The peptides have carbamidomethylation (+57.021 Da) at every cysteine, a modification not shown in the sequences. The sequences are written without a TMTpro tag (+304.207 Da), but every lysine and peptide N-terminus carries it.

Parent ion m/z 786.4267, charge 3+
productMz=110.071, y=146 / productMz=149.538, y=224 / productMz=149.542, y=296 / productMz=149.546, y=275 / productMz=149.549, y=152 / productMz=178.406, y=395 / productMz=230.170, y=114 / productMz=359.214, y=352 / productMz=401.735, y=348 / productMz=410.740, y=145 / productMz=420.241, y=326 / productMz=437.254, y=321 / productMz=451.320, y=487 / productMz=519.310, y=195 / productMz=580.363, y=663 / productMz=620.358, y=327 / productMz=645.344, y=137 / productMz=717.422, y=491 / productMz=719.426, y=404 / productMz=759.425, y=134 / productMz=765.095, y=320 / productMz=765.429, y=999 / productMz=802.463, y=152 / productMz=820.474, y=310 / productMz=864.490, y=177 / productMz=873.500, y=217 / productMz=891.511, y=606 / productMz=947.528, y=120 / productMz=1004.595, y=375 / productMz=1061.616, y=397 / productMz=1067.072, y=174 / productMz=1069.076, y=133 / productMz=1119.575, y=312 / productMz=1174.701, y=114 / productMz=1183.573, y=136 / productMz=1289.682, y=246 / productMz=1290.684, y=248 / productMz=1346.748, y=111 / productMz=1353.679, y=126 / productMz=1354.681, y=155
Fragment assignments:
immonium H	110.07
y3++	359.21
b1+	420.24
y1+	451.32
b2+	519.31
y2+	580.36
b3+	620.36
y3+	717.42
b4+	719.43
precursor-CH4SO+++	765.10
b5-H2O+	802.46
b5+	820.47
y4+	864.49
b6-H2O+	873.50
b6+	891.51
y5-CH4SO+	947.53
b7+	1004.60
b8+	1061.62
y7-CH4SO+	1119.58
b9+	1174.70
y7+	1183.57
y9-CH4SO+	1289.68
y9-CH4SO+ iso1	1290.68
b11+	1346.75
y9+	1353.68
y9+ iso1	1354.68
Possible sequences:
1. DVTVTAIGIGDM(+15.99)FHEK - confident
PTMs: oxidation on M12; Mass error: -0.5 ppm; Explained intensity: 66%; Cleavages seen: 14 of 15; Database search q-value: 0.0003; Protein: Collagen alpha-2(VI) chain (COL6A2, P12110)

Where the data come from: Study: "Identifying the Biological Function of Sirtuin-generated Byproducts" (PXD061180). Material from Homo sapiens was analysed. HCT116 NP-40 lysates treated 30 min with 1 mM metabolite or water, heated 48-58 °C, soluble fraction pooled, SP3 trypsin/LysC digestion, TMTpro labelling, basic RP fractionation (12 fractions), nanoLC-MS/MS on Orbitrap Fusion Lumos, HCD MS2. Proteolysis was carried out with trypsin. MS instrument: Orbitrap Fusion Lumos | fragmentation: HCD.